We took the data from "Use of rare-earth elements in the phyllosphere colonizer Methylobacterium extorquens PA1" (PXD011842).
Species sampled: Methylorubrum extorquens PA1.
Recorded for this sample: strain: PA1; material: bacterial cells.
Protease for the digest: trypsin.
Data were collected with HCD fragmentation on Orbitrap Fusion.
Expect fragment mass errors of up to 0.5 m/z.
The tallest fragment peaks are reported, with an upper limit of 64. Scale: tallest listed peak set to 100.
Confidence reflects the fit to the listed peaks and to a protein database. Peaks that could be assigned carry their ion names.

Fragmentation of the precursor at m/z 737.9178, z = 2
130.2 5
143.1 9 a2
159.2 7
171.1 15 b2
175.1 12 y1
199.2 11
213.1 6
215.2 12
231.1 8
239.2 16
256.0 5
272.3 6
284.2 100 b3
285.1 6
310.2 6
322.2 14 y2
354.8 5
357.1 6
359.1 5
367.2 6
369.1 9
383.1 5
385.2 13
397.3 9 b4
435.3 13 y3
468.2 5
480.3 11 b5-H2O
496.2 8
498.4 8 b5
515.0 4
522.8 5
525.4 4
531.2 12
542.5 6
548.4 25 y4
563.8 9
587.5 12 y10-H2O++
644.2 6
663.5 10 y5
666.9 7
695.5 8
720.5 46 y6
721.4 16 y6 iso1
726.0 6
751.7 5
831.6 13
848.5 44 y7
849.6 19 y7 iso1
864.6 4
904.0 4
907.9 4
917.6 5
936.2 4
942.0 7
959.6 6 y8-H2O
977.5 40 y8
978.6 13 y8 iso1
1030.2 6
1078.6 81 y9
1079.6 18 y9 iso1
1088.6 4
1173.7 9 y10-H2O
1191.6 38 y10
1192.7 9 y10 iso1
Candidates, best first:
- GLILTEQGDLLFR 99%
Molecular formula: C67H111N17O20 | Monoisotopic mass: 1473.8191 Da | Precursor mass error: +1.3 ppm | Matched intensity: 68% | Bond coverage: 11 of 12 | Organism: Methylorubrum extorquens | Measured neutral mass: 1473.821 Da